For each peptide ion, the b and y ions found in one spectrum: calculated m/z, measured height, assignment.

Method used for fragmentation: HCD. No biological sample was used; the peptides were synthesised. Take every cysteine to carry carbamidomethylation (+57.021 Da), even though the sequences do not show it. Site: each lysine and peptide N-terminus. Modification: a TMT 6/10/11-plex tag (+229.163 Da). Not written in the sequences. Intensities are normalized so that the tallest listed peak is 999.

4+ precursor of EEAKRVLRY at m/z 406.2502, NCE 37
182.0812 70 y1
338.1823 90 y2
353.7216 50 y5(2+)
358.2220 250 b5(3+)
359.2128 609 b1
378.9151 200 y7(3+)
391.2448 80 b6(3+)
421.9294 160 y8(3+)
428.9395 260 b7(3+)
451.2664 420 y3
458.7788 400 b4(2+)
488.2554 999 b2
536.8294 30 b5(2+)
550.3348 450 y4
559.2925 120 b3
586.3636 30 b6(2+)
642.9056 60 b7(2+)

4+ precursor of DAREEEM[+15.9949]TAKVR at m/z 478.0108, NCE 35
175.1190 232 y1
286.6713 70 b3(2+)
345.1971 999 b1
351.1926 46 b4(2+)
351.7448 302 y4(2+)
402.2687 116 y5(2+)
415.7139 70 b5(2+)
416.2343 70 b2
475.7864 46 y6(2+)
480.2352 139 b6(2+)
522.2820 604 y11(3+)
540.3077 46 y7(2+)
545.9519 93 b10(3+)
553.7529 23 b7(2+)
578.9747 93 b11(3+)

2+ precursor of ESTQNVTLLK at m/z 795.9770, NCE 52
359.2128 999 b1
376.2757 390 y1
446.2448 609 b2
489.3598 160 y2
547.2925 340 b3
602.4438 40 y3
675.3511 360 b4
703.4915 30 y4
789.3940 350 b5
888.4624 60 b6

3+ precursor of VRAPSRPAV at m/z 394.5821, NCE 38
118.0863 189 y1
189.1234 38 y2
243.1735 999 b2(2+)
278.6920 170 b3(2+)
286.1761 283 y3
313.6847 170 y6(2+)
327.2184 38 b4(2+)
329.2386 490 b1
370.7345 283 b5(2+)
427.2538 170 y8(2+)
442.2773 75 y4
448.7850 19 b6(2+)
485.3397 19 b2
497.3114 19 b7(2+)
529.3093 509 y5
626.3621 754 y6
697.3992 339 y7
740.4617 75 b5

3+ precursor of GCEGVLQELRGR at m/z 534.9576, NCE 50
175.1190 330 y1
194.6244 20 y3(2+)
232.1404 280 y2
251.1664 120 y4(2+)
287.1917 180 b1
379.7170 20 y6(2+)
388.2415 20 y3
436.2591 30 y7(2+)
447.2223 599 b2
501.3256 40 y4
514.3040 30 y9(2+)
576.2649 519 b3
630.3682 30 y5
633.2864 999 b4
732.3548 180 b5
758.4268 30 y6
845.4388 30 b6
871.5108 70 y7
1027.6007 10 y9

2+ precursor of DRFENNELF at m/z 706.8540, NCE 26
166.0863 50 y1
279.1703 60 y2
345.1971 90 b1
389.2083 40 b4(2+)
446.2297 20 b5(2+)
501.2982 30 b2
503.2512 60 b6(2+)
567.7725 839 b7(2+)
624.3145 999 b8(2+)
636.2988 10 y5
777.4092 40 b4
891.4522 20 b5
1005.4951 30 b6
1068.5109 80 y8
1134.5377 150 b7
1247.6218 40 b8

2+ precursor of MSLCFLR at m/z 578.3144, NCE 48
175.1190 999 y1
288.2030 110 y2
361.2107 380 b1
435.2714 90 y3
448.2427 909 b2
561.3268 659 b3
595.3021 60 y4
708.3862 40 y5
721.3574 440 b4
795.4182 110 y6
868.4258 50 b5

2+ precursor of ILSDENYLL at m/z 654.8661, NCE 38
132.1019 20 y1
245.1860 120 y2
343.2543 130 b1
456.3383 150 b2
543.3704 100 b3
658.3973 330 b4
787.4399 400 b5
901.4828 999 b6
1064.5461 160 b7

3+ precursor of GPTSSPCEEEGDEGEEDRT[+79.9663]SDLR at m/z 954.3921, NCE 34
175.1190 160 y1
287.1917 80 b1
288.2030 999 y2
414.1922 30 y6(2+)
485.2921 40 b3
490.2620 50 y4
572.3242 70 b4
659.3562 200 b5
827.3771 30 y6
1045.4822 50 b8
1095.9502 20 b18(2+)
1174.5248 40 b9
1239.4659 120 y21(2+)
1287.4867 30 b21(2+)
1287.9923 30 y22(2+)
1303.5674 80 b10
1475.6157 60 b12
1604.6583 20 b13

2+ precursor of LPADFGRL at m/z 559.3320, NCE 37
132.1019 30 y1
288.2030 10 y2
343.2543 839 b1
345.2245 20 y3
388.2085 30 y7(2+)
440.3070 20 b2
492.2929 999 y4
493.7847 110 b7(2+)
511.3441 90 b3
607.3198 30 y5
626.3711 949 b4
678.3569 30 y6
773.4395 80 b5
775.4097 789 y7
830.4610 80 b6

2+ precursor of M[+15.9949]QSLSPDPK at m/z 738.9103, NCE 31
376.2757 20 y1
377.2056 30 b1
473.3285 999 y2
505.2642 20 b2
592.2962 20 b3
685.4082 60 y4
705.3802 30 b4
772.4402 40 y5
792.4123 50 b5
885.5243 10 y6
972.5563 20 y7
1004.4920 280 b7
1100.6149 10 y8

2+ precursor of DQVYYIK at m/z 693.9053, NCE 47
345.1971 999 b1
376.2757 350 y1
473.2557 779 b2
489.3598 130 y2
572.3242 330 b3
652.4232 70 y3
735.3875 180 b4
815.4865 30 y4
898.4508 40 b5